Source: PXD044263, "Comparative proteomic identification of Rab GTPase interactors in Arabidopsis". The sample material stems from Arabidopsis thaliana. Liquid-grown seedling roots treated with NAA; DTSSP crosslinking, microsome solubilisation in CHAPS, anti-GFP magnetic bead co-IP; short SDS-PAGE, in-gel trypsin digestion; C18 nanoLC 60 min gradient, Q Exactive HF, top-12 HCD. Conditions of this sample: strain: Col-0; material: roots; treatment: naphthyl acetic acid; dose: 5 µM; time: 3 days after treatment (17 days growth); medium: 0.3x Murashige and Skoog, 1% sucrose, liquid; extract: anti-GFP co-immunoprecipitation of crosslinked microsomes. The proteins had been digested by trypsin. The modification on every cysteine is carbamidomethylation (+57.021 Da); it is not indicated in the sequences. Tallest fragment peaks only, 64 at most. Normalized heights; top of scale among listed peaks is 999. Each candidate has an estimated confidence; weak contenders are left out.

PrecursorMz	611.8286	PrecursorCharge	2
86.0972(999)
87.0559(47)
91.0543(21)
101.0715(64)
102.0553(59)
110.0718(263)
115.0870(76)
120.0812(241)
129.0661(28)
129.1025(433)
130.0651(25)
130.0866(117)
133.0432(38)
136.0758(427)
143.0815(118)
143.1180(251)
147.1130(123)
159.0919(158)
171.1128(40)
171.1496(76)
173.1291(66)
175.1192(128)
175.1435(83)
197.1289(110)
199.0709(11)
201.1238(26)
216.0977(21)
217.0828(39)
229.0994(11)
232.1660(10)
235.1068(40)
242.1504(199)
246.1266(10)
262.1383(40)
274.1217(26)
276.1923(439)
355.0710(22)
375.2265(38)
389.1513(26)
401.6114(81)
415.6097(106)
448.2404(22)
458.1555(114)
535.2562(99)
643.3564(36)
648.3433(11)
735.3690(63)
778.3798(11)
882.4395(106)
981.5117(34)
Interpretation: AAVVFSICLDK, secure
Molecular formula: C55H91N13O16S
Mass error: -0.1 ppm
Share of listed intensity explained: 57%
Bond coverage: 9 of 10
Observed mass: 1221.643 Da
Stretches of unproven order: none
Fragment assignments: Imm-L/I 86.10; a2 115.09; Imm-F 120.08; y1-H2O 129.10; y1-NH3 130.09; Imm-C(cam) 133.04; b2 143.08; int. AV-CO 143.12; y1 147.11; int. AV 171.11; int. SI-CO 173.13; int. SI 201.12; int. FS 235.11; b3 242.15; int. IC-CO 246.13; y2 262.14; int. IC 274.12; y3 375.23; int. CLD 389.15; y4 535.26; y5 648.34; y6 735.37; y7 882.44; y8 981.51